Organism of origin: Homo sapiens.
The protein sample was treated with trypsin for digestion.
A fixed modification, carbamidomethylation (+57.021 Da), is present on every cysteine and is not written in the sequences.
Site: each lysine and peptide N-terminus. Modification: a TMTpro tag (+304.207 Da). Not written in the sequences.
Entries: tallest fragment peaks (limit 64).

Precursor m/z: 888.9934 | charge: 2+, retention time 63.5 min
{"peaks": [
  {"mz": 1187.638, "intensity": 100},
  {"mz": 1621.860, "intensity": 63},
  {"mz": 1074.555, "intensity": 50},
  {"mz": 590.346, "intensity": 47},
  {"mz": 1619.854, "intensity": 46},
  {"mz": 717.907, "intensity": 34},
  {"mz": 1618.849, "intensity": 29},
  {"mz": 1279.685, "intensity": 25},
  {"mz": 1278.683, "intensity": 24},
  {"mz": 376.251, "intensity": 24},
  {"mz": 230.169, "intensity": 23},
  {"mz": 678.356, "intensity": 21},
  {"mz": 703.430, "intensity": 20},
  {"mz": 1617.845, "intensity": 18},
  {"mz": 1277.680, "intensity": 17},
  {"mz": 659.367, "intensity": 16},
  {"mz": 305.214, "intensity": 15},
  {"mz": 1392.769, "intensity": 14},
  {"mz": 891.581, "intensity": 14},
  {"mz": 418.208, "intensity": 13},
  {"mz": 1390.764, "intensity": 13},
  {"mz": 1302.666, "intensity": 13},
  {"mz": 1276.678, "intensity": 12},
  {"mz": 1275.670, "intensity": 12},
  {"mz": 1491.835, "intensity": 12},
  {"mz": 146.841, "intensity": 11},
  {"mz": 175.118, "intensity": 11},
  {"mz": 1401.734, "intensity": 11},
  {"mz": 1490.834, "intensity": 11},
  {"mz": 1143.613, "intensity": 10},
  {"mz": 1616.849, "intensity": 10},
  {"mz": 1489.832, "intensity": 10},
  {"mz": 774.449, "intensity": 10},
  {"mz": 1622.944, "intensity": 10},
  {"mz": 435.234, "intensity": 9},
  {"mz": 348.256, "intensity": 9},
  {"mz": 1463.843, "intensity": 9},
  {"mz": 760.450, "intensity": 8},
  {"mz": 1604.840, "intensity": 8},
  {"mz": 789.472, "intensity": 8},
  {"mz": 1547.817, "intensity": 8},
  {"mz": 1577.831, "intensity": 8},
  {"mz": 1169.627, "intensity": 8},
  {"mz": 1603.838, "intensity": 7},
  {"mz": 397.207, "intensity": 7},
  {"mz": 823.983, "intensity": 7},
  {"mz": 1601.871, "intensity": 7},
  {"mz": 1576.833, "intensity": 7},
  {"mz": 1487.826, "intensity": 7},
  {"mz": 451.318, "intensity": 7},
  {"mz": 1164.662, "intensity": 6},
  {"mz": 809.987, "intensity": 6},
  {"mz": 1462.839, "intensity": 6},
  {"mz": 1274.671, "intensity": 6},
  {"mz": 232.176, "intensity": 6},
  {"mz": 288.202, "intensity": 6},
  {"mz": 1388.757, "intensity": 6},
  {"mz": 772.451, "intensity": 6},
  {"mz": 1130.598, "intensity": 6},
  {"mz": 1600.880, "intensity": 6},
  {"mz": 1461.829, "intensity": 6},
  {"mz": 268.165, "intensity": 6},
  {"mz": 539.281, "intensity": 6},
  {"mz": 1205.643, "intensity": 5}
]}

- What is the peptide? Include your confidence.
  * AVDIPGLEAATPYR [0.99]

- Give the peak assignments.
  175.118 y1, 268.165 internal IPG, 305.214 intact tag, 348.256 a1, 376.251 b1, 397.207 internal PGLE, 418.208 y3-NH3, 435.234 y3, 539.281 internal PGLEAA, 590.346 b3, 678.356 y6, 703.430 b4, 1074.555 y10, 1169.627 y11-H2O, 1187.638 y11, 1302.666 y12, 1401.734 y13

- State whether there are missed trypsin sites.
  No site was missed.